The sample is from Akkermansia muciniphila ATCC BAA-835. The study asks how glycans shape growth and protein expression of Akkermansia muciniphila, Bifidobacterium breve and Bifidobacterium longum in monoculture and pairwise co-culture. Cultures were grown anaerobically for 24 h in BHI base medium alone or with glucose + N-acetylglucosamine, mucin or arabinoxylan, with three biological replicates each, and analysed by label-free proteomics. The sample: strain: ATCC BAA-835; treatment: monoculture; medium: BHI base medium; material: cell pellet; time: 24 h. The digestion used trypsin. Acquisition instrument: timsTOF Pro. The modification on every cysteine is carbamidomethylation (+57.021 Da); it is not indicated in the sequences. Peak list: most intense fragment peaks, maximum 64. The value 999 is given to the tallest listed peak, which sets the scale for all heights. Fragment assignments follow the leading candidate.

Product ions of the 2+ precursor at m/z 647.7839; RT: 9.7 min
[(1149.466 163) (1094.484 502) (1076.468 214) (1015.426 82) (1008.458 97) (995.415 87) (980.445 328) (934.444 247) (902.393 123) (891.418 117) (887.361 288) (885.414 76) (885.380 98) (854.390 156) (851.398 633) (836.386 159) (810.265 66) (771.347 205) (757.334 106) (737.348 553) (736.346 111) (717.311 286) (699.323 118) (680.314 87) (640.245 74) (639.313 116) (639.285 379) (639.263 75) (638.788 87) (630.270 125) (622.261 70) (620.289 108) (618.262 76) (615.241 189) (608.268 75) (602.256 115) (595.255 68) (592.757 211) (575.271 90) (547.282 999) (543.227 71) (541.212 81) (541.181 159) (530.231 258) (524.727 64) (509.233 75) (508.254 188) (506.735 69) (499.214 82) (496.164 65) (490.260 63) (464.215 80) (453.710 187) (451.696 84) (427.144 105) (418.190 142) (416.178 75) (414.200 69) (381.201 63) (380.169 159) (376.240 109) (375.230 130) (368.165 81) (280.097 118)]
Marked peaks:
- 375.23: y3+ +TVR
- 490.26: y4+ +D
- 547.28: y5+ +G
- 737.35: y6+ +W(kyn)
- 851.40: y7+ +N
- 980.45: y8+ +E
- 1094.48: y9+ +N
- 1076.47: y9-H2O+
- 427.14: b4-NH3+
- 541.18: b5-NH3+
Plausible peptides:
  AENENW(kyn)GDTVR (prob. 0.90)
Mods: oxidation to kynurenine on W6
Molecular formula: C52H79N17O22
Explained intensity: 36%
Bonds covered: 7 of 10
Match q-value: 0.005
Source protein: Rhomboid family protein (Amuc_0787, B2UQ86)
Location: 3-13
Precursor neutral mass: 1293.553 Da